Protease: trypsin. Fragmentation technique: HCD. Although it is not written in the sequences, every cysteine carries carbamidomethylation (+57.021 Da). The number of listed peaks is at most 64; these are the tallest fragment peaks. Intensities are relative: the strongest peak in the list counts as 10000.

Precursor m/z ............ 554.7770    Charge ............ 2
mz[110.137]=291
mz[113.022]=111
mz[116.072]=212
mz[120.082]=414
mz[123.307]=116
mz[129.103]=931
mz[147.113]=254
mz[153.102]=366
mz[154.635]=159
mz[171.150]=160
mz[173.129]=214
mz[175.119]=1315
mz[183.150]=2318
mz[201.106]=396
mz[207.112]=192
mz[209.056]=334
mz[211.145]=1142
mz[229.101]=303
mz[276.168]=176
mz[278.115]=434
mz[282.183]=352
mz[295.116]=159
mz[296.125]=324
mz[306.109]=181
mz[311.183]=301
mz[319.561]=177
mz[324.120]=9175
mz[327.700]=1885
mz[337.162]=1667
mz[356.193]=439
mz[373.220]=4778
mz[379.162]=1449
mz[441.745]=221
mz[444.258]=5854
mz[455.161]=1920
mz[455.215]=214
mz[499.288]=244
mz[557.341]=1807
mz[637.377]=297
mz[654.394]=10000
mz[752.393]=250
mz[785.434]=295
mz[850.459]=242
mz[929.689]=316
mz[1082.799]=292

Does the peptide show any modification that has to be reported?
Yes, modified as follows: cyclisation to pyroglutamate on the N-terminus.

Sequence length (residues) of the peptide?
It has 10 residues.

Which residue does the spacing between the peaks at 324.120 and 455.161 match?
The peaks are 131.041 apart, matching methionine (M) with residue mass 131.040.

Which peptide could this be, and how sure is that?
(-17.03)-QDPMPLAPTR, probability 0.99

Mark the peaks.
* 175.119 = y1
* 276.168 = y2
* 373.220 = y3
* 444.258 = y4
* 557.341 = y5
* 654.394 = y6
* 327.700 = y6++
* 785.434 = y7
* 441.745 = y8++
* 324.120 = b3
* 455.161 = b4
* 356.193 = y3-NH3
* 209.056 = b2-H2O
* 306.109 = b3-H2O
* 296.125 = a3
* 183.150 = int(PL-CO)
* 201.106 = int(PM-CO)
* 211.145 = int(PL)
* 229.101 = int(PM)
* 282.183 = int(PLA)

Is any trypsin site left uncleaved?
Zero.

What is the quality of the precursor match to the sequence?
The computed m/z is 554.7764; the error is therefore +1.1 ppm.

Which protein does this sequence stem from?
Tribbles homolog 3 (TRIB3, Q96RU7), residues 317 to 326.